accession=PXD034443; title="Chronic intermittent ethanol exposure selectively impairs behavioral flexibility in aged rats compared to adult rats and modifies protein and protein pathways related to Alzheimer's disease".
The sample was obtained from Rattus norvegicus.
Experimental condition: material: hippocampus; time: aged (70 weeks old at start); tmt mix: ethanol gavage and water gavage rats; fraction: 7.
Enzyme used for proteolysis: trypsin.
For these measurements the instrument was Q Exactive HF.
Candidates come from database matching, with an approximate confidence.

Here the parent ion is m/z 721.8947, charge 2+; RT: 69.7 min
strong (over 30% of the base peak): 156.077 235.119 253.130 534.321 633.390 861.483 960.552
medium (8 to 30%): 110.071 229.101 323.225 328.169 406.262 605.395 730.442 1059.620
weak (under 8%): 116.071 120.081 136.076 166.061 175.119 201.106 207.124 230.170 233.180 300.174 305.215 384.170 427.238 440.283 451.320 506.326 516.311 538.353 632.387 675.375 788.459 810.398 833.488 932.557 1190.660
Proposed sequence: (tmtpro)-TQVPMVVMPH
Estimated probability: 0.99
Molecular formula: C58[13C]7H108N14[15N]2O16S2
Calculated monoisotopic mass: 1441.7746 Da
Precursor mass error: +0.2 ppm
Backbone bonds with an ion: 9 of 9
Protein's organism: Rattus norvegicus
Neutral mass: 1441.775 Da
Specificity: one end was not made by the enzyme
Residues whose order the peaks leave open: none
Marked peaks: 110.071 [immonium H] | 156.077 [y1] | 201.106 [PM-CO internal] | 229.101 [PM internal] | 235.119 [y2-H2O] | 253.130 [y2] | 305.215 [intact tag] | 328.169 [VPM internal] | 384.170 [y3] | 406.262 [b1] | 427.238 [VPMV internal] | 506.326 [a2] | 516.311 [b2-H2O] | 534.321 [b2] | 605.395 [a3] | 633.390 [b3] | 730.442 [b4] | 810.398 [y7] | 833.488 [a5] | 861.483 [b5] | 932.557 [a6] | 960.552 [b6] | 1059.620 [b7] | 1190.660 [b8]